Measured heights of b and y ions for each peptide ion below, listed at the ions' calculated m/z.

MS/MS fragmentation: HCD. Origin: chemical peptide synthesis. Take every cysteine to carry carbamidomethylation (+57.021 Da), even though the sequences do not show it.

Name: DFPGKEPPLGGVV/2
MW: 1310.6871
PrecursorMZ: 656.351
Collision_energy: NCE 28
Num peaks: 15
118.09 1 y1
217.15 2 y2
263.10 7 b2
331.20 1 y4
525.30 100 y11++
541.33 1 y6
548.28 4 b11++
597.81 2 b12++
638.39 9 y7
674.31 3 b6
952.55 4 y10
981.50 2 b9
1038.53 1 b10
1049.60 13 y11
1095.55 9 b11

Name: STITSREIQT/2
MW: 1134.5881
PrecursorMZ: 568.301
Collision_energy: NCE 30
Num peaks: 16
120.07 22 y1
189.09 40 b2
248.12 18 y2
302.17 4 b3
388.20 6 b7++
403.22 8 b4
444.74 3 b8++
474.26 1 y8++
508.77 2 b9++
646.35 11 y5
733.38 36 y6
775.39 26 b7
834.43 100 y7
888.48 56 b8
947.52 41 y8
1016.54 16 b9

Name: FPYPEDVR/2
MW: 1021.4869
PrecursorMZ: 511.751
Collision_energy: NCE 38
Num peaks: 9
175.12 14 y1
245.13 16 b2
274.19 96 y2
308.16 12 y5++
389.21 8 y3
518.26 7 y4
615.31 100 y5
778.37 30 y6
875.43 14 y7

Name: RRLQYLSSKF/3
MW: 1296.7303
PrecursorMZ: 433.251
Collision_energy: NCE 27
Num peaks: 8
166.09 32 y1
294.18 3 y2
359.21 1 b5++
415.75 7 b6++
459.27 20 b7++
468.25 2 y4
502.79 54 b8++
566.83 100 b9++

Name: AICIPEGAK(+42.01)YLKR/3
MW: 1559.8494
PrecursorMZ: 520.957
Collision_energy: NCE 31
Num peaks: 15
175.12 3 y1
185.13 6 b2
303.21 1 y2
345.16 10 b3
439.27 5 y7++
503.79 4 y8++
552.31 100 y9++
579.36 3 y4
608.86 11 y10++
688.87 8 y11++
749.47 2 y5
820.50 2 y6
877.53 14 y7
1006.57 6 y8
1103.62 31 y9

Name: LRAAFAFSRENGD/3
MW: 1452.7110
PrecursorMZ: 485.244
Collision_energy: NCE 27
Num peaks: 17
134.04 34 y1
191.07 16 y2
280.17 5 b5++
315.69 9 b6++
412.27 25 b4
412.68 11 y7++
510.79 9 b9++
559.34 64 b5
575.31 9 b10++
590.25 12 y5
630.37 100 b6
632.33 45 b11++
660.84 36 b12++
677.28 69 y6
777.44 7 b7
824.35 44 y7
895.39 9 y8

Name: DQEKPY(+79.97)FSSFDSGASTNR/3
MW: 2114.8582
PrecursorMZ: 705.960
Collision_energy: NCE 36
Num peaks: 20
175.12 28 y1
244.09 29 b2
289.16 9 y2
373.14 18 b3
390.21 13 y3
421.16 3 b6++
477.24 61 y4
494.69 2 b7++
501.23 3 b4
548.28 33 y5
598.28 2 b5
605.30 70 y6
692.33 100 y7
807.36 78 y8
841.31 21 b6
954.43 17 y9
988.38 17 b7
1041.46 5 y10
1075.41 3 b8
1162.45 8 b9

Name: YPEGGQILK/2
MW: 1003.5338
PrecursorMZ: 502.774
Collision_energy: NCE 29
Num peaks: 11
147.11 7 y1
260.20 4 y2
261.12 6 b2
373.28 1 y3
390.17 2 b3
421.24 100 y8++
558.36 2 y5
615.38 18 y6
632.27 2 b6
744.43 24 y7
841.48 15 y8

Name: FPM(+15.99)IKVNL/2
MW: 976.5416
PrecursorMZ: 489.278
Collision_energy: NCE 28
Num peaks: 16
132.10 8 y1
245.13 6 b2
246.14 5 y2
345.21 1 y3
367.22 1 y6++
392.16 2 b3
415.74 100 y7++
423.73 2 b7++
473.31 5 y4
505.25 3 b4
586.39 7 y5
633.34 2 b5
732.41 4 b6
733.43 17 y6
830.48 7 y7
846.45 2 b7

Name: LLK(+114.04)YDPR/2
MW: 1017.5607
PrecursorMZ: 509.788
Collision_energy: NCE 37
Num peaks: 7
175.12 12 y1
227.18 1 b2
272.17 100 y2
469.31 8 b3
550.26 2 y4
792.40 5 y5
905.48 2 y6

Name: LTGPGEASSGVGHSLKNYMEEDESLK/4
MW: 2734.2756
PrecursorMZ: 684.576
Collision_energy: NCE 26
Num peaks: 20
147.11 7 y1
215.14 33 b2
674.99 7 y18+++
704.00 15 y19+++
720.34 7 y6
727.68 30 y20+++
770.69 7 y21+++
789.70 22 y22+++
793.37 7 y13++
822.05 41 y23+++
841.06 100 y24+++
849.38 15 y7
874.74 22 y25+++
890.41 11 y15++
968.46 7 y17++
980.42 7 y8
1011.98 7 y18++
1055.49 19 y19++
1091.01 19 y20++
1184.04 11 y22++